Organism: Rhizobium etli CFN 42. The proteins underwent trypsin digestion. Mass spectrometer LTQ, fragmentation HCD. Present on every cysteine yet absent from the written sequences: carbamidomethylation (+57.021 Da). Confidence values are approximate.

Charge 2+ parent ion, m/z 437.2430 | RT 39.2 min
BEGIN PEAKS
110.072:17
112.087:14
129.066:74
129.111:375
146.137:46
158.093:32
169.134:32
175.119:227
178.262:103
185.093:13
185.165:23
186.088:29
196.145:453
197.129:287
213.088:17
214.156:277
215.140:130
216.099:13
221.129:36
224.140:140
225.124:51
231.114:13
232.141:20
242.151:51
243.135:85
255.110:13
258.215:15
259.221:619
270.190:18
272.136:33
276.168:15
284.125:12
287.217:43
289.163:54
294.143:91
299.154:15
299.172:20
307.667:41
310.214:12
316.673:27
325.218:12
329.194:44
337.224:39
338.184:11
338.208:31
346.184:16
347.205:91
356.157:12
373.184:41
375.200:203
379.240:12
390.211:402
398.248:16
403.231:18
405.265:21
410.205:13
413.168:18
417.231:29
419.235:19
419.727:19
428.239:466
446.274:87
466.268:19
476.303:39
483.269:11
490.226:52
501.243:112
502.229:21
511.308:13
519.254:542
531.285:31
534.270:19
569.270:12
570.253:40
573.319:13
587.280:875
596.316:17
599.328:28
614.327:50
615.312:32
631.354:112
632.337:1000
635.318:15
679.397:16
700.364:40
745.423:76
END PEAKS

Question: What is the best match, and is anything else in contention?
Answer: QILETNR
P(correct): 99%
Lower-ranked matches: none close

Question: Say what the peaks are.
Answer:
175.119  y1
289.163  y2
390.211  y3
519.254  y4
632.337  y5
316.673  y5^2
745.423  y6
242.151  b2
158.093  y1-NH3
272.136  y2-NH3
373.184  y3-NH3
501.243  y4-H2O
502.229  y4-NH3
614.327  y5-H2O
615.312  y5-NH3
307.667  y5-H2O^2
224.140  b2-H2O
225.124  b2-NH3
337.224  b3-H2O
338.208  b3-NH3
466.268  b4-H2O
214.156  a2
428.239  precursor-H2O^2
215.140  internal LE-CO
216.099  internal TN
243.135  internal LE
112.087  R-NH3 immonium